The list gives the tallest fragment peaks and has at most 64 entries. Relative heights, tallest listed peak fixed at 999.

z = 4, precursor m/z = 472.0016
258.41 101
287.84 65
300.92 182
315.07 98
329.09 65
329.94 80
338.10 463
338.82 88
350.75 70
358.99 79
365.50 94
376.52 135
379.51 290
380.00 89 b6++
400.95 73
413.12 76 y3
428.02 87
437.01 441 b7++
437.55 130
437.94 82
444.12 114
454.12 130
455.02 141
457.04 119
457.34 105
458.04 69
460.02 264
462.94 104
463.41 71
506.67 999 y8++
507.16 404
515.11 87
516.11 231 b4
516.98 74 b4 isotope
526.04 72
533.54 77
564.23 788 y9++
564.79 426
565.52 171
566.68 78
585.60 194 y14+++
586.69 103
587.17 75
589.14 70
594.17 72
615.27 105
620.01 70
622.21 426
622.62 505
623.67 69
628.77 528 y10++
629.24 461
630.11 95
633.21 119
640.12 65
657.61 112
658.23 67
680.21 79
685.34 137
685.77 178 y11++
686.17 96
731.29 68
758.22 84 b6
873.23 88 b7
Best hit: MRVELEDPYILIHEK [favoured, 65%]; else MRVELEDPYILLHEK [outside chance, 30%]

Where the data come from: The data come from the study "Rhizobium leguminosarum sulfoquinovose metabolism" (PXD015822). The sample material stems from Rhizobium cf. leguminosarum. Whole-cell lysates in SDS buffer, acetone precipitation, urea/thiourea resuspension, TCEP reduction, chloroacetamide alkylation, overnight trypsin digestion, C18 StageTip cleanup; label-free DDA on LTQ Orbitrap Elite. Protein cleavage by trypsin. The measurements used LTQ Orbitrap Elite as the mass spectrometer and CID for fragmentation. Low-resolution MS/MS; allow 0.5 m/z on fragment masses.